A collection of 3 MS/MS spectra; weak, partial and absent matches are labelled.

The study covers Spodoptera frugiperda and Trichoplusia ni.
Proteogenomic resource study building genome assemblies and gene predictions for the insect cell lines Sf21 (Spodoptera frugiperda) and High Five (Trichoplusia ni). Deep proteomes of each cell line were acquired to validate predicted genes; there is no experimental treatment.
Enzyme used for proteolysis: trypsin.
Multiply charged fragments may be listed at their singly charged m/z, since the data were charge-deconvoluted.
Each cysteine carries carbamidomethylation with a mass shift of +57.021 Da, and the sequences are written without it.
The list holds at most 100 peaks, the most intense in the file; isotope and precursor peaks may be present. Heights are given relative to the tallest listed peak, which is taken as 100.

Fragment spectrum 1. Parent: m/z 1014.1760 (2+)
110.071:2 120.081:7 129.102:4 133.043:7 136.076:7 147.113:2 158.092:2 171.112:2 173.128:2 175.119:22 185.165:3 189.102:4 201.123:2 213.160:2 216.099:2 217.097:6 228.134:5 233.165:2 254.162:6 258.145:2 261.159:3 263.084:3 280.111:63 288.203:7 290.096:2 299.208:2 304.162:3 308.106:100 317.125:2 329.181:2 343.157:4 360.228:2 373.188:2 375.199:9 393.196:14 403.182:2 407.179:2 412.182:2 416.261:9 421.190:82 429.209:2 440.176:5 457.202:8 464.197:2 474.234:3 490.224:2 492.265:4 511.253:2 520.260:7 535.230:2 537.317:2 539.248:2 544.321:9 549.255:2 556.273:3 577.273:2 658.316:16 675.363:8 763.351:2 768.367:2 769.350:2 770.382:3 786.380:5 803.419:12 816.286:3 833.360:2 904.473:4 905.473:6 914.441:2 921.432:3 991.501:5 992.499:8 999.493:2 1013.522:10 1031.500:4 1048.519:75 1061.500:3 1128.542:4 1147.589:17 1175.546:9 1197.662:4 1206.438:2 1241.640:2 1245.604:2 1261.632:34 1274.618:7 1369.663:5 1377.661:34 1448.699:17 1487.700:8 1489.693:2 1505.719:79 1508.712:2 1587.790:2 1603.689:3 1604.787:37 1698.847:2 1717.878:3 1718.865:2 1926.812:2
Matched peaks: no assignments
Top candidate: not identified

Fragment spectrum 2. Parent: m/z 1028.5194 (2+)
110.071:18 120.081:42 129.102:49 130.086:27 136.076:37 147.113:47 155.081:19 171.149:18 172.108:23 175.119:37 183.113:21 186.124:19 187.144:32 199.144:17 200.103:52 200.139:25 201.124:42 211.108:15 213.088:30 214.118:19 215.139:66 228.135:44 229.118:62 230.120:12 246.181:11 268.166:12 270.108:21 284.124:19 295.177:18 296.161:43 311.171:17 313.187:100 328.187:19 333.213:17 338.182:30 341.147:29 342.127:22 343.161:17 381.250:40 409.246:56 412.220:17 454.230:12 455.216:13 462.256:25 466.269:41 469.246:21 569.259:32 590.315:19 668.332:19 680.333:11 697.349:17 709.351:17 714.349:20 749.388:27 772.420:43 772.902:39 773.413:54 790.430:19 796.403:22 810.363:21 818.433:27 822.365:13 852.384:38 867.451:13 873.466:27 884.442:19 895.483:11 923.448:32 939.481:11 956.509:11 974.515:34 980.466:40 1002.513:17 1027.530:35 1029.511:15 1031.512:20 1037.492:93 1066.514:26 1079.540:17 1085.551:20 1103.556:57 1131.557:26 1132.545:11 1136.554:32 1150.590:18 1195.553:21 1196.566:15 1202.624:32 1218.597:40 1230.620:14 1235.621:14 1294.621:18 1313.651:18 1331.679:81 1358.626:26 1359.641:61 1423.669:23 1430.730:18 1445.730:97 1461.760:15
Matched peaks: no assignments
Top candidate: no peptide assigned

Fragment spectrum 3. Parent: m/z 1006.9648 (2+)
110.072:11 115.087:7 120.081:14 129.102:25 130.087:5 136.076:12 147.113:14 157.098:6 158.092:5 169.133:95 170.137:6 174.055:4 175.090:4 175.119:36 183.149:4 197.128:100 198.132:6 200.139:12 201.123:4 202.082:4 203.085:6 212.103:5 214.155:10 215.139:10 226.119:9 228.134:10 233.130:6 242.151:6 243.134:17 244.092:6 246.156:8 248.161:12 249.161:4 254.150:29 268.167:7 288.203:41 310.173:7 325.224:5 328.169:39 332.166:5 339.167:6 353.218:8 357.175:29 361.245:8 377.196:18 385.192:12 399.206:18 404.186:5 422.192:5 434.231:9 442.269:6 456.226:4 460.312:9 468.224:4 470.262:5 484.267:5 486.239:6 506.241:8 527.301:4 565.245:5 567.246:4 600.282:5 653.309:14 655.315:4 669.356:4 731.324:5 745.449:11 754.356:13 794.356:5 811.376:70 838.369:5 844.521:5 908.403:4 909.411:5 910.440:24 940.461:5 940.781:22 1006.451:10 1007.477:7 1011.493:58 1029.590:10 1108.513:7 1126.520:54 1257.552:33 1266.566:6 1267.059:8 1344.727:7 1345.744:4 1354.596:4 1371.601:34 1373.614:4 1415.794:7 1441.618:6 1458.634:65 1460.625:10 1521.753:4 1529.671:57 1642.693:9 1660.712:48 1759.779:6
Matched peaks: 120.081 Imm-F, 129.102 a_2, 157.098 b_2, 158.092 y_1-NH3, 169.133 int(VP-CO), 170.137 int(VP-CO) isotope, 175.090 int(MA-CO), 175.119 y_1, 197.128 int(VP), 198.132 int(VP) isotope, 201.123 int(TV), 202.082 int(SN), 203.085 int(MA), 246.156 y_2, 254.150 b_3, 325.224 a_4, 328.169 int(PVM), 353.218 b_4, 377.196 y_3, 399.206 int(PVMA), 486.239 int(PVMAS), 506.241 y_4, 600.282 int(PVMASN), 653.309 y_5, 754.356 y_6, 794.356 y_7-NH3, 811.376 y_7, 910.440 y_8, 1011.493 y_9, 1108.513 y_10-H2O, 1126.520 y_10, 1257.552 y_11, 1371.601 y_12, 1441.618 y_13-NH3, 1458.634 y_13, 1529.671 y_14, 1642.693 y_15-H2O, 1660.712 y_15, 1759.779 y_16
Top candidate: GVPVMASNMDTVGTFEMAR, 99%
Calculated mass: 2011.9166 Da
Error: -0.7 ppm
Cleavages seen: 17 of 18